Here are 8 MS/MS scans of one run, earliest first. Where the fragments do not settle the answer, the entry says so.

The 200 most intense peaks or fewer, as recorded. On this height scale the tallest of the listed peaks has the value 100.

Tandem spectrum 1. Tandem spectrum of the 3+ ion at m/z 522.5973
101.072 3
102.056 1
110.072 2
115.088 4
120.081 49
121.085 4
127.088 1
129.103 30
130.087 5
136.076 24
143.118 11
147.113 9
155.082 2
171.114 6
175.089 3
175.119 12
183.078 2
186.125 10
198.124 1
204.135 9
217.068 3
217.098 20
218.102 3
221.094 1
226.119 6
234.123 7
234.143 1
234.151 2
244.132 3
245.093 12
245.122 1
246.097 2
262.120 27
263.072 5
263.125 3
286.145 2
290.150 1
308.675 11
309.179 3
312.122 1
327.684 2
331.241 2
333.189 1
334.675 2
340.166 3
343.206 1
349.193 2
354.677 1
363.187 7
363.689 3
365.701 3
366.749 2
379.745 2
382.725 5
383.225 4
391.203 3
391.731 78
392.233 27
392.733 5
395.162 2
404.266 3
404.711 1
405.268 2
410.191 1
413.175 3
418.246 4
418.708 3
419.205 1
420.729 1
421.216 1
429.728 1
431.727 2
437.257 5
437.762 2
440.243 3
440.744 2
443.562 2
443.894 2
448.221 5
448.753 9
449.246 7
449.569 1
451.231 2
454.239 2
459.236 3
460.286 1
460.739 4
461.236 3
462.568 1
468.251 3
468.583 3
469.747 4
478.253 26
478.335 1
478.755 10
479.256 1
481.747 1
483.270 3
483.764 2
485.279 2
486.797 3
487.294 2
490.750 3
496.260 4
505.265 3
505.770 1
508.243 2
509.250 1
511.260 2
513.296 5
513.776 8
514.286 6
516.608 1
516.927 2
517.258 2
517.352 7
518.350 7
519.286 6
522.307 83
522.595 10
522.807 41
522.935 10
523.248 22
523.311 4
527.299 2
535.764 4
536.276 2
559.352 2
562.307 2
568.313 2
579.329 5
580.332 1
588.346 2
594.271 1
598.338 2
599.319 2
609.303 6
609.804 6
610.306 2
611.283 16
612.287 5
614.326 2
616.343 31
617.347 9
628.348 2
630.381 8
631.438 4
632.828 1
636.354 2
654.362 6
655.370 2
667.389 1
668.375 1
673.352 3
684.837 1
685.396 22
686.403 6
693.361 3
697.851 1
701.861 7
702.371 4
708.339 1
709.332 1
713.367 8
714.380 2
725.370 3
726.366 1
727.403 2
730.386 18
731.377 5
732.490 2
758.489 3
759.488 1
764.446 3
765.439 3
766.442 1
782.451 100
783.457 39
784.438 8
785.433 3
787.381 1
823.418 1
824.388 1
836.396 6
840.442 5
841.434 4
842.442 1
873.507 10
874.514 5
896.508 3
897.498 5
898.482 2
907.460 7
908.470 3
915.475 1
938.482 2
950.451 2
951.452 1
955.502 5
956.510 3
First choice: FGKYDPQNPTKDR
Confidence: 99%
Other contenders: n/a
Mods: none; Chemical formula: C69H104N20O22; Explained intensity: 25%; Bond coverage: 10 of 12; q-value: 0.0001; From protein: Dissimilatory sulfite reductase beta subunit (SAMN02745219_00873, A0A1M6DA33)
Interpreted peaks: 175.119 [y1]; 290.150 [y2]; 418.246 [y3]; 519.286 [y4]; 616.343 [y5]; 308.675 [y5 2+]; 730.386 [y6]; 365.701 [y6 2+]; 429.728 [y7 2+]; 955.502 [y8]; 478.253 [y8 2+]; 535.764 [y9 2+]; 333.189 [b3]; 496.260 [b4]; 611.283 [b5]; 708.339 [b6]; 354.677 [b6 2+]; 836.396 [b7]; 418.708 [b7 2+]; 950.451 [b8]; 598.338 [y5-H2O]; 599.319 [y5-NH3]; 713.367 [y6-NH3]; 840.442 [y7-H2O]; 841.434 [y7-NH3]; 420.729 [y7-H2O 2+]; 421.216 [y7-NH3 2+]; 938.482 [y8-NH3]; 469.747 [y8-NH3 2+]; 410.191 [b7-NH3 2+]; 516.927 [precursor-NH3 3+]; 522.595 [precursor 3+]; 101.072 [immonium Q]; 120.081 [immonium F]; 136.076 [immonium Y]; 121.085 [immonium F M+1]; 309.179 [y5 2+ M+1]; 478.755 [y8 2+ M+1]; 479.256 [y8 2+ M+2]; 517.258 [precursor-NH3 3+ M+1]; 612.287 [b5 M+1]; 617.347 [y5 M+1]; 842.442 [y7-NH3 M+1]; 951.452 [b8 M+1]; 956.510 [y8 M+1]

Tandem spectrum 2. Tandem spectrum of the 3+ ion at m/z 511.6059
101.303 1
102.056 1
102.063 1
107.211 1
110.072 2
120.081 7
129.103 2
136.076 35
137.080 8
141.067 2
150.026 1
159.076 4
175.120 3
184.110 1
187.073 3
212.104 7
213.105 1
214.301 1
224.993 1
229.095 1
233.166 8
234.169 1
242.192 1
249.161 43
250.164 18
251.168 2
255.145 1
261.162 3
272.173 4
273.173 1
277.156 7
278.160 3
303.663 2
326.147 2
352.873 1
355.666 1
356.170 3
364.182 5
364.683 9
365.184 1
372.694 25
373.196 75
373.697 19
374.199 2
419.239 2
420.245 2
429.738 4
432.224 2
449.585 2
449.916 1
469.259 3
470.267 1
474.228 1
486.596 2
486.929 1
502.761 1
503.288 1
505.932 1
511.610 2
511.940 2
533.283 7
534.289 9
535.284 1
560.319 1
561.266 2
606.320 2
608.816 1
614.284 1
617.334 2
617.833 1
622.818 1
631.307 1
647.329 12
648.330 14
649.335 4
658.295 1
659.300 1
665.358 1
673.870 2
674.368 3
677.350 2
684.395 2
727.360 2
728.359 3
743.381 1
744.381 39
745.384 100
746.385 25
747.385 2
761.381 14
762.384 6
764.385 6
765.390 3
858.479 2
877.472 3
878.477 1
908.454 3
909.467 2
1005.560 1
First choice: GELNNKISAHFFR
Confidence: 90%
Other contenders: n/a
Mods: none; Chemical formula: C69H105N21O19; Explained intensity: 10%; Bond coverage: 10 of 12; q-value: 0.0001; From protein: Phosphoribosylaminoimidazole-succinocarboxamide synthase (purC, A0A1M6IVI9)
Interpreted peaks: 175.120 [y1]; 469.259 [y3]; 606.320 [y4]; 303.663 [y4 2+]; 677.350 [y5]; 764.385 [y6]; 877.472 [y7]; 1005.560 [y8]; 503.288 [y8 2+]; 560.319 [y9 2+]; 617.334 [y10 2+]; 673.870 [y11 2+]; 449.585 [y11 3+]; 187.073 [b2]; 608.816 [y10-NH3 2+]; 665.358 [y11-NH3 2+]; 159.076 [a2]; 505.932 [precursor-NH3 3+]; 511.610 [precursor 3+]; 102.056 [immonium E]; 110.072 [immonium H]; 120.081 [immonium F]; 449.916 [y11 3+ M+1]; 511.940 [precursor 3+ M+1]; 617.833 [y10 2+ M+1]; 765.390 [y6 M+1]; 878.477 [y7 M+1]

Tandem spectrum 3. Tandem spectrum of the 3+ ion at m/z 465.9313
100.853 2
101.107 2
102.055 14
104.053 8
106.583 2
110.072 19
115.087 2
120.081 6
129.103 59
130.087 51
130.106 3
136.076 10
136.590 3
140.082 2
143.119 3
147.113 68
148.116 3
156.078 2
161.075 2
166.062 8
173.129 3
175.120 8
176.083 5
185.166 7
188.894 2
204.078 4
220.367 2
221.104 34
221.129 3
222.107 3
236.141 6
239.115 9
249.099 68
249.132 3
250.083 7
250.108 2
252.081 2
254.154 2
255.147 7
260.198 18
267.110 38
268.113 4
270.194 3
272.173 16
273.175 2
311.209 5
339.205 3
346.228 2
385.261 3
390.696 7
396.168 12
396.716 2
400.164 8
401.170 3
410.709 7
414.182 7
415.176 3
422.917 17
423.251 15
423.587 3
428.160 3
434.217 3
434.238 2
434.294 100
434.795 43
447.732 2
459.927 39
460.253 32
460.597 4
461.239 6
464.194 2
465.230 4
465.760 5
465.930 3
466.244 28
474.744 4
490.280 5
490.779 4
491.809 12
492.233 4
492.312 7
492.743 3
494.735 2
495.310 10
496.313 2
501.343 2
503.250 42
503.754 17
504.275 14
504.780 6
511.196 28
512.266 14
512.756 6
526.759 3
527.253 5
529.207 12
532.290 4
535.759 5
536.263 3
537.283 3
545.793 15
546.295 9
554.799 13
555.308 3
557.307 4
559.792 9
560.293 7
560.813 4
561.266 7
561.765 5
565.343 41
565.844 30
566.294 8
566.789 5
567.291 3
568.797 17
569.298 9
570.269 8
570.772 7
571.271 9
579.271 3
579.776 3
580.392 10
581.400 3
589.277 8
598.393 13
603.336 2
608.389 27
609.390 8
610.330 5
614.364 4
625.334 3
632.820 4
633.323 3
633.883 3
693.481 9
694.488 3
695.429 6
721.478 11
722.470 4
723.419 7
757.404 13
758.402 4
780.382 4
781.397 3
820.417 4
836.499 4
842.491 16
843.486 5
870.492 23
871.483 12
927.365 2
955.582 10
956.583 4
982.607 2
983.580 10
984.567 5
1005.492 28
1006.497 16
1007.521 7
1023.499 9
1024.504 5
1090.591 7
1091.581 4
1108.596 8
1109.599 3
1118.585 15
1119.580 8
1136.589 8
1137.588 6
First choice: EHFDLRPAGIIK
Confidence: 99%
Other contenders: n/a
Mods: none; Chemical formula: C64H102N18O17; Explained intensity: 60%; Bond coverage: 9 of 11; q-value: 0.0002; From protein: S-adenosylmethionine synthase (metK, A0A1M6I210)
Interpreted peaks: 147.113 [y1]; 260.198 [y2]; 501.343 [y5]; 598.393 [y6]; 434.294 [y8 2+]; 982.607 [y9]; 491.809 [y9 2+]; 565.343 [y10 2+]; 422.917 [y11 3+]; 267.110 [b2]; 414.182 [b3]; 529.207 [b4]; 1023.499 [b9]; 1136.589 [b10]; 568.797 [b10 2+]; 129.103 [y1-H2O]; 130.087 [y1-NH3]; 249.099 [b2-H2O]; 396.168 [b3-H2O]; 511.196 [b4-H2O]; 780.382 [b6-H2O]; 390.696 [b6-H2O 2+]; 474.744 [b8-H2O 2+]; 1005.492 [b9-H2O]; 503.250 [b9-H2O 2+]; 1118.585 [b10-H2O]; 559.792 [b10-H2O 2+]; 102.055 [a1]; 239.115 [a2]; 1108.596 [a10]; 459.927 [precursor-H2O 3+]; 460.253 [precursor-NH3 3+]; 465.930 [precursor 3+]; 270.194 [int LR]; 339.205 [int PAGI]; 400.164 [int HFD]; 532.290 [int FDLR]; 101.107 [immonium K]; 110.072 [immonium H]; 120.081 [immonium F]; 130.106 [y1-H2O M+1]; 148.116 [y1 M+1]; 268.113 [b2 M+1]; 401.170 [int HFD M+1]; 423.251 [y11 3+ M+1]; 423.587 [y11 3+ M+2]; 434.795 [y8 2+ M+1]; 492.312 [y9 2+ M+1]; 503.754 [b9-H2O 2+ M+1]; 560.293 [b10-H2O 2+ M+1]; 565.844 [y10 2+ M+1]; 569.298 [b10 2+ M+1]; 1006.497 [b9-H2O M+1]; 1024.504 [b9 M+1]; 1109.599 [a10 M+1]; 1119.580 [b10-H2O M+1]; 1137.588 [b10 M+1]

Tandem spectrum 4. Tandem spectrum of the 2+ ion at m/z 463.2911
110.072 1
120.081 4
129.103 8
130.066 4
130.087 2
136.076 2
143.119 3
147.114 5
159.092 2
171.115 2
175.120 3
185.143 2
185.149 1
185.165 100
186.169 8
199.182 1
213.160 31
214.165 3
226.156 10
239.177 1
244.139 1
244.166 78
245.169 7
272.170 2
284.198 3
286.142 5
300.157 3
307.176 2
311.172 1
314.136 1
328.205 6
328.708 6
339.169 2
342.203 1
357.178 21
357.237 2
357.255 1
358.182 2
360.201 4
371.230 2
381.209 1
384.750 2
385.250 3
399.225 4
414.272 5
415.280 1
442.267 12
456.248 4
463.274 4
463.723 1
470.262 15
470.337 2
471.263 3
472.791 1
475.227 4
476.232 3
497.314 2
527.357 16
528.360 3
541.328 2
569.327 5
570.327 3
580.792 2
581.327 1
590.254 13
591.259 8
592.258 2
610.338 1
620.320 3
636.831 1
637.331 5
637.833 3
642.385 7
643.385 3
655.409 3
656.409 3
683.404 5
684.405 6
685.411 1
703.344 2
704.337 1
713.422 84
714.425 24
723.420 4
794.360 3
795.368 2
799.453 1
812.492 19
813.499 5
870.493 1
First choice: LVADLGIPK
Confidence: 99%
Other contenders: n/a
Mods: none; Chemical formula: C43H76N10O12; Explained intensity: 72%; Bond coverage: 8 of 8; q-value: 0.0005; From protein: Iron-containing alcohol dehydrogenase (GFC01_00340, A0A6N7IL94)
Interpreted peaks: 147.114 [y1]; 244.166 [y2]; 414.272 [y4]; 527.357 [y5]; 642.385 [y6]; 713.422 [y7]; 812.492 [y8]; 213.160 [b2]; 284.198 [b3]; 399.225 [b4]; 569.327 [b6]; 129.103 [y1-H2O]; 130.087 [y1-NH3]; 226.156 [y2-H2O]; 185.165 [a2]; 371.230 [a4]; 143.119 [int VA-CO]; 171.115 [int VA]; 286.142 [int VAD]; 300.157 [int ADL]; 357.178 [int ADLG]; 186.169 [a2 M+1]; 214.165 [b2 M+1]; 245.169 [y2 M+1]; 358.182 [int ADLG M+1]; 415.280 [y4 M+1]; 528.360 [y5 M+1]; 570.327 [b6 M+1]; 643.385 [y6 M+1]; 714.425 [y7 M+1]; 813.499 [y8 M+1]
Looks chimeric with: LLRNWLDDNAR/3 at m/z 462.58, with 175.120 [y1]; 360.201 [y3]; 475.227 [y4]; 590.254 [y5]; 683.404 [b5]; 703.344 [y6]

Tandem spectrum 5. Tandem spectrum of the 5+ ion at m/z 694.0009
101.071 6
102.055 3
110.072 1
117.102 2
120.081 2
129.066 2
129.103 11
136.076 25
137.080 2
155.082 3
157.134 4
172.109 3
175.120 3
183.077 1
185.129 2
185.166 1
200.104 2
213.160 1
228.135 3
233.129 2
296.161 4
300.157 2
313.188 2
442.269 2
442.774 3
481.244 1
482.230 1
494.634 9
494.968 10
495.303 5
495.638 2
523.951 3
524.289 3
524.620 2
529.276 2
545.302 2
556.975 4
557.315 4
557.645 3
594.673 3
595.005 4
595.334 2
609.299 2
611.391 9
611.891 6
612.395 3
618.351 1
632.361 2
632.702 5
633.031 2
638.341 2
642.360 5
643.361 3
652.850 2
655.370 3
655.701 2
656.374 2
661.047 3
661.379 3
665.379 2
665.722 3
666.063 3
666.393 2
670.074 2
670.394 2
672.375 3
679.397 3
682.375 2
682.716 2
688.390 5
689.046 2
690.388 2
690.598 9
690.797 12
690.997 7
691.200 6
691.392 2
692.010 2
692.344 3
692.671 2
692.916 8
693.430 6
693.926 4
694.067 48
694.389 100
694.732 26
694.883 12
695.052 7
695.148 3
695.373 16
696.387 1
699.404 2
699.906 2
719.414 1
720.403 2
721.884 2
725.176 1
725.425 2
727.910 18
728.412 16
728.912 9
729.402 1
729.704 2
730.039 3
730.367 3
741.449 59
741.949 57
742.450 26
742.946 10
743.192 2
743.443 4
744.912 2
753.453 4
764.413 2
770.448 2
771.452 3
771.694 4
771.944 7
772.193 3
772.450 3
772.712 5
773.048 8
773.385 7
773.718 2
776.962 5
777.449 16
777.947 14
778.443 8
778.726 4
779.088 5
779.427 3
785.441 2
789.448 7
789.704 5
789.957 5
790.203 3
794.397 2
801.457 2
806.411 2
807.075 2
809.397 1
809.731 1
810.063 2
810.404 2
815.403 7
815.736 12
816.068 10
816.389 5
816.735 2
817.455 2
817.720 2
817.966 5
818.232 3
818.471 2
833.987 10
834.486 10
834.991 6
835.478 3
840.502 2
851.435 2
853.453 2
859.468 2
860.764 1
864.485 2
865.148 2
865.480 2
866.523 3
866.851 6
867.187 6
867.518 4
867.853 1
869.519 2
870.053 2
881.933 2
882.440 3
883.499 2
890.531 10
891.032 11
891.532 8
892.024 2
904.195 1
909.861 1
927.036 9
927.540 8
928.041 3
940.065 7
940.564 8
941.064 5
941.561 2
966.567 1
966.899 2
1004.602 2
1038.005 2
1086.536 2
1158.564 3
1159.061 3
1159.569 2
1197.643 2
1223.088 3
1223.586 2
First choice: QALADAGLEPKDIHKVILVGGSTRIPAVQEAIR
Confidence: 45%
Other contenders: QALADAGLEPKDIHKVLLVGGSTRIPAVQEAIR (prob. 45%)
Interpreted peaks (top candidate): 175.120 [y1]; 883.499 [y8]; 699.404 [y13 2+]; 727.910 [y14 2+]; 777.449 [y15 2+]; 833.987 [y16 2+]; 890.531 [y17 2+]; 940.065 [y18 2+]; 866.523 [y24 3+]; 200.104 [b2]; 313.188 [b3]; 183.077 [b2-NH3]; 296.161 [b3-NH3]; 481.244 [b5-H2O]; 482.230 [b5-NH3]; 609.299 [b7-H2O]; 851.435 [b9-H2O]; 652.850 [b13-H2O 2+]; 101.071 [a1]; 172.109 [a2]; 690.598 [precursor-NH3 5+]; 300.157 [int LAD]; 102.055 [immonium E]; 110.072 [immonium H]; 690.797 [precursor-NH3 5+ M+1]; 690.997 [precursor-NH3 5+ M+2]; 691.200 [precursor-NH3 5+ M+3]; 699.906 [y13 2+ M+1]; 728.412 [y14 2+ M+1]; 728.912 [y14 2+ M+2]; 777.947 [y15 2+ M+1]; 778.443 [y15 2+ M+2]; 834.486 [y16 2+ M+1]; 834.991 [y16 2+ M+2]; 866.851 [y24 3+ M+1]; 867.187 [y24 3+ M+2]; 867.518 [y24 3+ M+3]; 891.032 [y17 2+ M+1]; 891.532 [y17 2+ M+2]; 940.564 [y18 2+ M+1]; 941.064 [y18 2+ M+2]; 941.561 [y18 2+ M+3]

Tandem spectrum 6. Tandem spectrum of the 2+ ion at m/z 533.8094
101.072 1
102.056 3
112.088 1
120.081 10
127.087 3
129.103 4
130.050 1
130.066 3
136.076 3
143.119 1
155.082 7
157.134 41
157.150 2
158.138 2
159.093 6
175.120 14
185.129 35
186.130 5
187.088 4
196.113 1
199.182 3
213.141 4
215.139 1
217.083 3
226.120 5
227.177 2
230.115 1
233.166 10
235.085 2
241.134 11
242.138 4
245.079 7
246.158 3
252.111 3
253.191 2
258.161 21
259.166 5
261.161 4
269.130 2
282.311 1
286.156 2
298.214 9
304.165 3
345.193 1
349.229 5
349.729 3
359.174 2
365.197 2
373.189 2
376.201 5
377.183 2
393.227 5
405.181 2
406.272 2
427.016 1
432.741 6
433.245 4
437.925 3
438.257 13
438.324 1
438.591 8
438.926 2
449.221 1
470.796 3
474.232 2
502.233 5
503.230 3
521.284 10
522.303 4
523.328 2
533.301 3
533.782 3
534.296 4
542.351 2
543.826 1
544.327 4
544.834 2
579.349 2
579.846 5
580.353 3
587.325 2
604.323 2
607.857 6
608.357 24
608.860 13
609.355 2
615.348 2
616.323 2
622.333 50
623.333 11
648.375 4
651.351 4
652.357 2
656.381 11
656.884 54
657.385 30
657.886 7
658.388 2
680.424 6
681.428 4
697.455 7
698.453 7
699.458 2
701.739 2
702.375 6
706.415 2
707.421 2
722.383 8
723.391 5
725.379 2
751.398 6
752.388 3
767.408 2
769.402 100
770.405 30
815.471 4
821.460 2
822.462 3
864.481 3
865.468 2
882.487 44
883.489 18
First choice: ALIFTQFAR
Confidence: 99%
Other contenders: n/a
Mods: none; Chemical formula: C51H79N13O12; Explained intensity: 52%; Bond coverage: 7 of 8; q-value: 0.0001
Interpreted peaks: 175.120 [y1]; 246.158 [y2]; 393.227 [y3]; 521.284 [y4]; 622.333 [y5]; 769.402 [y6]; 882.487 [y7]; 185.129 [b2]; 298.214 [b3]; 821.460 [b7]; 376.201 [y3-NH3]; 604.323 [y5-H2O]; 751.398 [y6-H2O]; 864.481 [y7-H2O]; 865.468 [y7-NH3]; 432.741 [y7-H2O 2+]; 656.381 [b6-H2O]; 157.134 [a2]; 199.182 [int LI-CO]; 227.177 [int LI]; 230.115 [int TQ]; 233.166 [int IF-CO]; 261.161 [int IF]; 359.174 [int FTQ-H2O]; 377.183 [int FTQ]; 101.072 [immonium Q]; 112.088 [immonium R-NH3]; 120.081 [immonium F]; 158.138 [a2 M+1]; 186.130 [b2 M+1]; 433.245 [y7-H2O 2+ M+1]; 623.333 [y5 M+1]; 770.405 [y6 M+1]; 883.489 [y7 M+1]

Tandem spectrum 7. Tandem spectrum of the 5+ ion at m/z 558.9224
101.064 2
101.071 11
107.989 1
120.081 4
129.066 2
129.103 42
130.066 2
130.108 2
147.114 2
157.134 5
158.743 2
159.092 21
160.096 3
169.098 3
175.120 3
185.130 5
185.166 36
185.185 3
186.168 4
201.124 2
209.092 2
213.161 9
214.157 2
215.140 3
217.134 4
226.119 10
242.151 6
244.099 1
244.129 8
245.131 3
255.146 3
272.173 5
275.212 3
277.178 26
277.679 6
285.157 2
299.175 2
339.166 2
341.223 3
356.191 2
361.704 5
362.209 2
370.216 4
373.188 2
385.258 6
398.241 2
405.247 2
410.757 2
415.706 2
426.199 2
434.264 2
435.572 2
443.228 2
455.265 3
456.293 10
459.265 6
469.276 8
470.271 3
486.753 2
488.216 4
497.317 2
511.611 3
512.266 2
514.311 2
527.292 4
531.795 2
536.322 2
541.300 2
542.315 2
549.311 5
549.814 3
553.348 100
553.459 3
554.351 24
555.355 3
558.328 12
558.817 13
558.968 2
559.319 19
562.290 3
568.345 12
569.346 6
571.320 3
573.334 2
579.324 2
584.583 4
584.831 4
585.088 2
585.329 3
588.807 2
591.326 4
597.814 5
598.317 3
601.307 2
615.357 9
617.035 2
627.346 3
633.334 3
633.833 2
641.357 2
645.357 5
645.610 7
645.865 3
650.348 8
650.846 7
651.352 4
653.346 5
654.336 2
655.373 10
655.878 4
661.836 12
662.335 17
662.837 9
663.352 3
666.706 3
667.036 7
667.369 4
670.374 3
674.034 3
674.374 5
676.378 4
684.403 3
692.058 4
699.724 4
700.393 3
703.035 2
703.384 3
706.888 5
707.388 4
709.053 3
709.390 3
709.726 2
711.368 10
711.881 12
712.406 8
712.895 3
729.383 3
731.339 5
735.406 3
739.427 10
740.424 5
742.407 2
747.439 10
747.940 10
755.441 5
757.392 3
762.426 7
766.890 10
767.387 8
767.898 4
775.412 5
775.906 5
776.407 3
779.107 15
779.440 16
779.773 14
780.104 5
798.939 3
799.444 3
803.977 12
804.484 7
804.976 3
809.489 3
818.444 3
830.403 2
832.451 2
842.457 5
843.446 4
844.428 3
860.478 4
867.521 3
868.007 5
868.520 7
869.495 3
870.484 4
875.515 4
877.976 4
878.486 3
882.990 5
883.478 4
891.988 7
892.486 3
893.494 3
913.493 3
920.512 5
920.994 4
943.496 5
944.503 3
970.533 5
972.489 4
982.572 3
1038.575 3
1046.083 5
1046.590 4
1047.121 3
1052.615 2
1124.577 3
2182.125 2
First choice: LVDKPFQDLQLALKEGQKWPALPR
Confidence: 99%
Other contenders: n/a
Mods: none; Chemical formula: C130H208N34O34; Explained intensity: 42%; Bond coverage: 16 of 23; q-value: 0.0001; From protein: ATP-dependent helicase/nuclease subunit A (addA, A0A1M6H9V7)
Interpreted peaks: 175.120 [y1]; 272.173 [y2]; 385.258 [y3]; 456.293 [y4]; 553.348 [y5]; 277.178 [y5 2+]; 739.427 [y6]; 370.216 [y6 2+]; 867.521 [y7]; 434.264 [y7 2+]; 1052.615 [y9]; 591.326 [y10 2+]; 655.373 [y11 2+]; 747.439 [y13 2+]; 803.977 [y14 2+]; 536.322 [y14 3+]; 868.007 [y15 2+]; 1046.083 [y18 2+]; 213.161 [b2]; 943.496 [b8]; 779.107 [b20 3+]; 255.146 [y2-NH3]; 361.704 [y6-NH3 2+]; 1038.575 [b9-H2O]; 676.378 [b12-NH3 2+]; 185.166 [a2]; 169.098 [int PA]; 217.134 [int PF-CO]; 244.129 [int DK]; 245.131 [int PF]; 373.188 [int PFQ]; 443.228 [int KEGQ]; 488.216 [int PFQD]; 101.071 [immonium Q]; 120.081 [immonium F]; 159.092 [immonium W]; 160.096 [immonium W M+1]; 186.168 [a2 M+1]; 277.679 [y5 2+ M+1]; 362.209 [y6-NH3 2+ M+1]; 554.351 [y5 M+1]; 555.355 [y5 M+2]; 655.878 [y11 2+ M+1]; 740.424 [y6 M+1]; 747.940 [y13 2+ M+1]; 779.440 [b20 3+ M+1]; 779.773 [b20 3+ M+2]; 780.104 [b20 3+ M+3]; 804.484 [y14 2+ M+1]; 944.503 [b8 M+1]; 1046.590 [y18 2+ M+1]
Looks chimeric with: LAGGVAVIQVGAATETEMKEKK/4 at m/z 558.31, with 147.114 [y1]; 185.130 [b2]; 242.151 [b3]; 398.241 [b5]; 469.276 [b6]; 568.345 [b7]; 809.489 [b9]

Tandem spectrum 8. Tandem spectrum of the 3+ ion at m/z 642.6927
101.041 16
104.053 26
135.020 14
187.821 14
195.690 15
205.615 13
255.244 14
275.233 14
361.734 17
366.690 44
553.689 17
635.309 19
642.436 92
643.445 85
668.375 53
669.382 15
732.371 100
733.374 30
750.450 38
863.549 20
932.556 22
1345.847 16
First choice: LGPIQQIISMIPGLGNM[+15.9949]K
Confidence: 60%
Other contenders: n/a
Interpreted peaks: 732.371 [y7]; 366.690 [y7 2+]; 750.450 [b7]; 668.375 [y7-CH4SO]; 932.556 [b9-H2O]; 104.053 [immonium M]; 669.382 [y7-CH4SO M+1]; 733.374 [y7 M+1]

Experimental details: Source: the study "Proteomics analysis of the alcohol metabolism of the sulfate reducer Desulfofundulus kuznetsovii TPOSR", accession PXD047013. The sample is from Desulfofundulus sp. TPOSR. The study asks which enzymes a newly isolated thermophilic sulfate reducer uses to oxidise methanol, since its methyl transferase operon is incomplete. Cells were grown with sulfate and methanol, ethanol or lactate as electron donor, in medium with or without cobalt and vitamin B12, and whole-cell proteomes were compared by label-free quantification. Conditions of this sample: strain: TPOSR (DSM 110707); genome: GCF_011393055.1; material: cells; treatment: lactate (20 mM) as electron donor; time: mid-exponential phase. The proteins had been digested by trypsin. Spectra from Orbitrap Exploris 480, fragmentation method HCD.